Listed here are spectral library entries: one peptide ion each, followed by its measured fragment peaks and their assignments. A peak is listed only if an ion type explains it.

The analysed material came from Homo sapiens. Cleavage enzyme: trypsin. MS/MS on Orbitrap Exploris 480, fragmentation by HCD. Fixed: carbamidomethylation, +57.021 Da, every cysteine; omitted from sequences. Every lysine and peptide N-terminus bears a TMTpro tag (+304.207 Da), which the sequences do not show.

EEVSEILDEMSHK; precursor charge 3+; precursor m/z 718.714
110.071 49 H immonium
197.103 4 internal SH-CO
199.071 10 internal SE-H2O
217.082 10 internal SE
225.098 8 internal SH
229.118 10 internal EV
245.077 7 internal DE
294.693 34 y2++
305.214 24 cleaved tag
338.209 16 y3++
342.201 5 internal ILD
358.161 5 internal LDE
434.257 18 b1
451.319 82 y1
459.245 5 y5-H2O++
563.299 32 b2
588.378 36 y2
634.373 7 a3
662.367 38 b3
675.410 31 y3
731.389 19 b4-H2O
749.400 25 b4
850.446 11 a5
860.431 16 b5-H2O
878.442 100 b5
917.483 4 y5-H2O
935.494 8 y5
963.533 4 a6
991.527 34 b6
1050.520 16 y6
1104.613 7 b7
1163.605 10 y7
1219.637 13 b8
1348.678 8 b9
Match confidence: 99%

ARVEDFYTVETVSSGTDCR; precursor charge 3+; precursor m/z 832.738
112.087 5 R-NH3 immonium
120.081 10 F immonium
136.076 17 Y immonium
158.092 5 y1-NH3
173.128 12 internal TV-CO
175.119 13 y1
201.123 7 internal TV
312.155 3 internal TVE-H2O
318.123 11 y2-NH3
330.166 3 internal TVE
335.149 100 y2
380.735 4 b4++
433.149 4 y3-NH3
438.248 38 b5++
511.783 8 b6++
515.326 3 b2-NH3
591.218 3 y5-NH3
593.314 14 b7++
608.245 7 y5
614.394 3 b3-NH3
634.833 16 b8-H2O++
643.838 22 b8++
684.367 5 b9-H2O++
693.373 10 b9++
695.278 12 y6
757.894 19 b10++
765.282 3 y7-NH3
782.309 34 y7
799.412 11 b11-H2O++
808.418 5 b11++
858.463 12 b5-NH3
875.490 14 b5
881.377 14 y8
982.425 21 y9
1005.532 5 b6-NH3
1022.558 5 b6
1093.457 5 y10-H2O
1111.467 17 y10
1157.628 5 a7
1185.629 5 b7
1210.535 8 y11
1258.676 5 a8
1268.661 5 b8-H2O
1286.672 6 b8
1311.584 6 y12
1621.715 9 y14
Match confidence: 99%

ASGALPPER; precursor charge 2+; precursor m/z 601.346
112.087 15 R-NH3 immonium
158.092 16 y1-NH3
175.119 100 y1
304.161 41 y2
305.214 49 cleaved tag
348.256 20 a1
376.251 58 b1
384.188 16 y3-NH3
481.240 76 y4-NH3
498.267 41 y4
520.305 11 b3
591.342 47 b4
704.427 35 b5
826.440 9 y8
Match confidence: 99%